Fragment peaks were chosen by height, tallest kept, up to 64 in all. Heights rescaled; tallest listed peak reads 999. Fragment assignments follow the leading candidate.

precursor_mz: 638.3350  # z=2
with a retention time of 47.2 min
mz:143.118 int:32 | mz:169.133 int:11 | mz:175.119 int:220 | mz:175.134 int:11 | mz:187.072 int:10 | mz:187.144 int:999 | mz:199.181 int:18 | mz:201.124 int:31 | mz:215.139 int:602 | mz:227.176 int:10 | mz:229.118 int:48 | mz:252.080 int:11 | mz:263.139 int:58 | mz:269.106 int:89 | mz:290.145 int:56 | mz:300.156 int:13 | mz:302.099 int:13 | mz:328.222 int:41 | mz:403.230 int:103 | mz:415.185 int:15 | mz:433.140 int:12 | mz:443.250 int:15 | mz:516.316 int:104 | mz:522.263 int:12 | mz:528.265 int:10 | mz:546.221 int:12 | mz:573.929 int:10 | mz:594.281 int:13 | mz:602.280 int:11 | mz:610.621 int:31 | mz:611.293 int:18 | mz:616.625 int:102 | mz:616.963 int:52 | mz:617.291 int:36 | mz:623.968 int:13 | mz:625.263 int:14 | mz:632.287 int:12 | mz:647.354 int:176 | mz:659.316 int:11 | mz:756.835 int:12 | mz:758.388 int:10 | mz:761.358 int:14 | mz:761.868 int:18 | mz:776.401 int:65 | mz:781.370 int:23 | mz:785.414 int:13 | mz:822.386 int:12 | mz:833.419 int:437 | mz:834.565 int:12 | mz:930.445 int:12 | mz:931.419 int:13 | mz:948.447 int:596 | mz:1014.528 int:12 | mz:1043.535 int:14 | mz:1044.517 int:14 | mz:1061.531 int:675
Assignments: {"175.119": "y1", "290.145": "y2", "403.230": "y3", "516.316": "y4", "647.354": "y5", "776.401": "y6", "833.419": "y7", "948.447": "y8", "1061.531": "y9", "215.139": "b2", "328.222": "b3", "443.250": "b4", "758.388": "y6-18", "931.419": "y8-17", "522.263": "y9-18^2", "187.144": "a2", "187.072": "int. GE", "199.181": "int. LL-28", "201.124": "int. LD-28", "227.176": "int. LL", "229.118": "int. LD", "302.099": "int. DGE", "415.185": "int. LDGE", "433.140": "int. DGEM"}
ID: TLLDGEMIIDR (prob. 0.99)
Molecular formula: C54H94N14O19S; Calculated monoisotopic mass: 1274.6540 Da; Cleavages seen: 9 of 10; Source protein: mRNA-capping enzyme (RNGTT, O60942); Species: Homo sapiens; Neutral mass: 1274.655 Da; Order not fixed by the main ion series: T1-L2

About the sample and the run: Species of origin: Homo sapiens. How were the ions fragmented? By HCD.